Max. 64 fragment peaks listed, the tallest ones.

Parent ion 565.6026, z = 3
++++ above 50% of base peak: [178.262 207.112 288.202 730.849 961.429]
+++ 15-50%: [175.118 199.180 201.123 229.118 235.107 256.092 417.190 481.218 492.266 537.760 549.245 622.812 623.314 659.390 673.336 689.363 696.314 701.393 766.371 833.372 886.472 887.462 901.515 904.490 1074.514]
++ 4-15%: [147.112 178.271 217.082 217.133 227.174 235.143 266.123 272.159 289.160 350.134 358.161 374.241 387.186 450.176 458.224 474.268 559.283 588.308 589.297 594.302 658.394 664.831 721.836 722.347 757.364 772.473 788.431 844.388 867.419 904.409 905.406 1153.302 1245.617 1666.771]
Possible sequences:
- YADTGLLGAHFVC[+57.0215]DR [0.99]
Chemical formula: C74H111N21O23S
Calculated monoisotopic mass: 1693.7882 Da
Intensity explained: 58%
Backbone bonds with an ion: 13 of 14
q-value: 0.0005
Neutral mass: 1693.786 Da
Termini: one end was not made by the enzyme
Interpreted peaks:
| m/z | ion |
|---|---|
| 207.112 | a2 |
| 961.429 | y8 |
| 730.849 | y13²⁺ |
| 1074.514 | y9 |
| 833.372 | y6 |
| 696.314 | y5 |
| 537.760 | y9²⁺ |
| 623.314 | b12²⁺ |
| 673.336 | y12²⁺ |
| 235.107 | b2 |
| 766.371 | y14²⁺ |
| 622.812 | y11²⁺ |
| 175.118 | y1 |
| 481.218 | y8²⁺ |
| 549.245 | y4 |
| 417.190 | y6²⁺ |
| 199.180 | internal-LL-CO |
| 227.174 | internal-LL |
| 387.186 | internal-DTGL |
| 905.406 | y7 isotope |
| 350.134 | b3 |
| 904.409 | y7 |
| 266.123 | y4-H2O²⁺ |
| 450.176 | y3 |
| 272.159 | internal-TGL |
| 757.364 | y14-H2O²⁺ |
| 594.302 | y10²⁺ |
| 1245.617 | b12 |
| 217.082 | internal-DT |

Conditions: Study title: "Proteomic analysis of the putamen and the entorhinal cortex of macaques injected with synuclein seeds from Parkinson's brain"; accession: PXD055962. Experimental condition: organism: Papio (baboon). Protease for the digest: trypsin. The instrument in this experiment was Orbitrap Fusion Lumos; ions were fragmented by HCD.